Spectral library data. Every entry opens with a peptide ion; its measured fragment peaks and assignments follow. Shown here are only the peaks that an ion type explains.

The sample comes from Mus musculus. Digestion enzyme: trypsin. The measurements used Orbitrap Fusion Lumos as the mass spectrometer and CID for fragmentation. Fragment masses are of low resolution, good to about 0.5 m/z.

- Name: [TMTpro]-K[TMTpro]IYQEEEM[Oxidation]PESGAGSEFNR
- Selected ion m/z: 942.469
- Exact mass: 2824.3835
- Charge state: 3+
                  m/z    Relative intensity                   Ion
               571.32                   150                b_4^2+
               635.90                   325                b_5^2+
               700.33                   387                b_6^2+
               709.23                   155                   y_6
               764.87                   846                b_7^2+
               837.45                   312                   y_8
               838.39                   980                b_8^2+
               924.45                   555                   y_9
               925.41                   122              y_9 iso1
              1150.71                   999                  y_11
              1297.42                   311                  y_12
              1298.54                    92             y_12 iso1
END
Match confidence: 99%

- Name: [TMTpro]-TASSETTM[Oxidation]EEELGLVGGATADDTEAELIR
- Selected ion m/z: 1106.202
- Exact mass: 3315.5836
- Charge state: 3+
                  m/z    Relative intensity                   Ion
               401.16                    89                   y_3
               530.26                    89                   y_4
               601.26                   136                   y_5
               759.15                   133    y_15^2+ or b_11^2+
               780.27                    71                   b_5
               815.91                    98               y_16^2+
               946.36                    91                   y_8
               950.37                   999               b_15^2+
               978.46                   164               b_16^2+
              1042.80                   295               b_18^2+
              1061.45                   231                   y_9
              1132.54                   206                  y_10
              1133.69                   152             y_10 iso1
              1233.63                   192                  y_11
              1234.81                   199           b_22-H2O^2+
              1361.64                    91                  y_13
              1394.60                    96               b_25^2+
              1400.70                   115              y_14-H2O
              1401.71                    80         y_14-H2O iso1
              1418.70                   289                  y_14
              1419.72                   227             y_14 iso1
              1459.06                   151               b_26^2+
              1517.78                    89                  y_15
              1518.77                    91             y_15 iso1
              1629.84                    75                  b_12
              1630.82                    98                  y_16
              1800.84                   115                  y_18
END
Match confidence: 99%